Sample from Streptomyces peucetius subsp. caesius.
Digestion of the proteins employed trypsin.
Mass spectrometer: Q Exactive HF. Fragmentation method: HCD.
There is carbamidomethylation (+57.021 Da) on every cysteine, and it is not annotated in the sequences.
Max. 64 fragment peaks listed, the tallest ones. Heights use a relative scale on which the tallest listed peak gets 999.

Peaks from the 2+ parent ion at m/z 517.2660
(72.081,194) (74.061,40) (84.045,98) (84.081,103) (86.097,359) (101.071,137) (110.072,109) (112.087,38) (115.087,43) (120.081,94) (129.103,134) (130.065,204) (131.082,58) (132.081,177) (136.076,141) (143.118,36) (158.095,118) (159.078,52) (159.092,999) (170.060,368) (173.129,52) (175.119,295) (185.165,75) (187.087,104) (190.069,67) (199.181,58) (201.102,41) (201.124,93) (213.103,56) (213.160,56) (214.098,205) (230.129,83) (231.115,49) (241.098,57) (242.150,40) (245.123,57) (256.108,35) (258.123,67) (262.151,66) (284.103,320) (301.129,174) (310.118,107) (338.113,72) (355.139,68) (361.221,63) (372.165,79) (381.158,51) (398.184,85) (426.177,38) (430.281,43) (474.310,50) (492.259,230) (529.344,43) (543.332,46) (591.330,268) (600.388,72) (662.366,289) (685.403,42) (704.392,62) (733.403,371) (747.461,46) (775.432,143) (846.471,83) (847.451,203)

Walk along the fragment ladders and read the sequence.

For precursor m/z 517.2660 and charge 2+: neutral mass 1032.517 Da.

The y ions, taken from the C-terminus, build up from water plus a proton (19.018):
y1 175.119: +156.101 = R
y2 262.151: +87.032 = S
y3 361.221: +99.070 = V
y4 492.259: +131.038 = M
y5 591.330: +99.071 = V
y6 662.366: +71.036 = A
y7 733.403: +71.037 = A
y8 847.451: +114.048 = N
Last y ion to whole peptide (MH+): 186.07 = W

Start at 1.007 (a proton) and follow the b series from the N-terminus:
b2 301.129: +300.122 = a mass that would fit H + Y, or N + W
b3 372.165: +71.036 = A

Spectrum assigned to WNAAVMVSR (calc. 1032.517 Da).

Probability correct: 99%
Peaks accounted for:
72.08: imm(V)
112.09: imm(R-NH3)
158.10: y1-NH3
159.09: imm(W)
175.12: y1
231.12: internal VM
242.15: internal AAV
245.12: y2-NH3
262.15: y2
284.10: b2-NH3
301.13: b2
355.14: b3-NH3
361.22: y3
372.17: b3
426.18: b4-NH3
492.26: y4
591.33: y5
662.37: y6
733.40: y7
847.45: y8